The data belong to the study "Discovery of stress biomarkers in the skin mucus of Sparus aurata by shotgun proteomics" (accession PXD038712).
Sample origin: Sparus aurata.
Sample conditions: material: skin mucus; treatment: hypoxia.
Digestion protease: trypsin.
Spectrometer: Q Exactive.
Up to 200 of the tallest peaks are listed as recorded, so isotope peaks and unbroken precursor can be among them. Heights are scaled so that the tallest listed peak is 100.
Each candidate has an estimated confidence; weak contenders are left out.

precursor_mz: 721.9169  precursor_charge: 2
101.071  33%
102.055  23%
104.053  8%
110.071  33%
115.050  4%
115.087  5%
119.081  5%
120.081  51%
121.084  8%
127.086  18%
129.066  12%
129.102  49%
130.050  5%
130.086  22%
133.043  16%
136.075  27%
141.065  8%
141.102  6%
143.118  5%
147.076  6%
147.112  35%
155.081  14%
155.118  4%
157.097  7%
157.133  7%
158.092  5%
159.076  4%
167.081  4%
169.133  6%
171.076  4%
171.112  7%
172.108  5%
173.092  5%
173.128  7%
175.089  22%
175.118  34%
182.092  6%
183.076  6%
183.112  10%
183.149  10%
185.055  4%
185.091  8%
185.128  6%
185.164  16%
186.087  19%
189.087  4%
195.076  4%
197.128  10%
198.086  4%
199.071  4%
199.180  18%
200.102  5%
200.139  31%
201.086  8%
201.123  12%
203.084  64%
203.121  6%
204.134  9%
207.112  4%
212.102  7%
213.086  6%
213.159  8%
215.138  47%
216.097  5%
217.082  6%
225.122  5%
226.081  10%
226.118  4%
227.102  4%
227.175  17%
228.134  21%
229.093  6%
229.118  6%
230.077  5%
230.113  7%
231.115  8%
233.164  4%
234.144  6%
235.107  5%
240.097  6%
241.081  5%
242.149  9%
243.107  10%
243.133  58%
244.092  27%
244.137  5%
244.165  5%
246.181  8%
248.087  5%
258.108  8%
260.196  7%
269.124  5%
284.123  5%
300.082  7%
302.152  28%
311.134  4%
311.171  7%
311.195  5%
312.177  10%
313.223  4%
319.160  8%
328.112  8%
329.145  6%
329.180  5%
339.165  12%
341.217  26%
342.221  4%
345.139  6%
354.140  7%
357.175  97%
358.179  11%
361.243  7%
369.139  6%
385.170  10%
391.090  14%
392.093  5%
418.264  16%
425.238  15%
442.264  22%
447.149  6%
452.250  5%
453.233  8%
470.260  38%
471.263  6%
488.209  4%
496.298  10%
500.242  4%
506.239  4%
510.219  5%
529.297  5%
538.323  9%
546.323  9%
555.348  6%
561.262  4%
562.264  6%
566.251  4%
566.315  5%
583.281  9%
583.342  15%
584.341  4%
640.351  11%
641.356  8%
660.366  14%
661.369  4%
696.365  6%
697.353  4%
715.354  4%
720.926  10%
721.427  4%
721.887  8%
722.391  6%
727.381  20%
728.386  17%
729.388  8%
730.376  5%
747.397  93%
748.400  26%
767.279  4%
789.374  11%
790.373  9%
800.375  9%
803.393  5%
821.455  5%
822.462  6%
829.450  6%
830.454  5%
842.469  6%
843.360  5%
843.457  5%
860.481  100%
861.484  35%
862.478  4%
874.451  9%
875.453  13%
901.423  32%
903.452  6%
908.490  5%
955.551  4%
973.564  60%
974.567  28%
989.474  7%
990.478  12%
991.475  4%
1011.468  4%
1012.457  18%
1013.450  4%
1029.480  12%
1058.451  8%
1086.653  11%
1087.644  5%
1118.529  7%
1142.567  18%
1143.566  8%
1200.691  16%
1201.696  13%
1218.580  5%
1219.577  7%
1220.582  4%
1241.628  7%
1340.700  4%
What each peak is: y1 147.112 | y2 260.196 | y3 361.243 | y4 418.264 | y5 546.323 | y6 660.366 | y7 747.397 | y8 860.481 | y9 973.564 | y10 1086.653 | y11 1200.691 | b2 243.133 | b3 357.175 | b4 470.260 | b5 583.342 | y1-H2O 129.102 | y1-NH3 130.086 | y5-NH3 529.297 | y7-NH3 730.376 | y8-H2O 842.469 | y8-NH3 843.457 | y9-H2O 955.551 | b2-H2O 225.122 | b3-H2O 339.165 | b4-H2O 452.250 | b4-NH3 453.233 | b5-NH3 566.315 | a2 215.138 | a3 329.180 | a4 442.264 | a5 555.348 | internal NLL 341.217 | Q immonium 101.071 | E immonium 102.055 | b2 isotope 244.137 | internal NLL isotope 342.221 | b3 isotope 358.179 | b4 isotope 471.263 | b5 isotope 584.341 | y6 isotope 661.369 | y7 isotope 748.400 | y8 isotope 861.484 | y9 isotope 974.567 | y11 isotope 1201.696
Sequence: IENLLISNQGTIK
Chance of being right: 99%
Mods: none; Error: +3.6 ppm; Intensity explained: 41%; Protein: Cyclin-G-associated kinase (GAK, A0A671WF67); Location: 175-187; Organism: Sparus aurata; Neutral mass: 1441.819 Da; Residues the ladder does not order: I1-E2